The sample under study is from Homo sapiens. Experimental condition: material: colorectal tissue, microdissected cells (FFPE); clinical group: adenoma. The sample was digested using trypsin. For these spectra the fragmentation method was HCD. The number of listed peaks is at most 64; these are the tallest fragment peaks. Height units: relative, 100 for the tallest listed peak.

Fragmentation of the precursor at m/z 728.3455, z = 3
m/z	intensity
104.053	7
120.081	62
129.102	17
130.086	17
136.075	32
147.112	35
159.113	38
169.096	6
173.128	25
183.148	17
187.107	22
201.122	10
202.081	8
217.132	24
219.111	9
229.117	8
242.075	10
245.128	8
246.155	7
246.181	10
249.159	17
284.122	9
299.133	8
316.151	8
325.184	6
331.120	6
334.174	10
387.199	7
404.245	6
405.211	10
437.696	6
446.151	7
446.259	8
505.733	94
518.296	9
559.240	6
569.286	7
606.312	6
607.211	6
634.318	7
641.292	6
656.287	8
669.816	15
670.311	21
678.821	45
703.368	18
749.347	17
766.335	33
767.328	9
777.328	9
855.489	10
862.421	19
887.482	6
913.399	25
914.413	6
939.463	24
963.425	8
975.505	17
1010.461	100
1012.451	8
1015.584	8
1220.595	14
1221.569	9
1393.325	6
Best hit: SVFALSNEDPLPFC(+57.02)SDLSGK (0.90)
Chemical formula: C96H147N23O33S; Monoisotopic mass: 2182.0252 Da; Error: -4.8 ppm; Bond coverage: 11 of 19; Protein match: Exophilin-5 (EXPH5, Q8NEV8); Location: 1201-1220; Taxon: Homo sapiens; Order taken from the database: S1-V2, S6-D9, P10-L11, S15-D16, L17-G19
Peaks accounted for:
* 120.081 = F immonium
* 129.102 = y1-H2O
* 130.086 = y1-NH3
* 147.112 = y1
* 159.113 = a2
* 169.096 = b2-H2O
* 173.128 = int. LS-CO
* 187.107 = b2
* 201.122 = int. LS
* 202.081 = int. SN
* 217.132 = int. PF-CO
* 219.111 = int. FA
* 229.117 = int. DL
* 245.128 = int. PF
* 316.151 = int. SDL
* 334.174 = b3
* 387.199 = b4-H2O
* 404.245 = y4
* 405.211 = b4
* 446.151 = int. SNED
* 505.733 = y9++
* 518.296 = b5
* 606.312 = y6
* 607.211 = int. PFC(+57.02)SD
* 766.335 = y7
* 913.399 = y8
* 963.425 = b9
* 1010.461 = y9
* 1220.595 = y11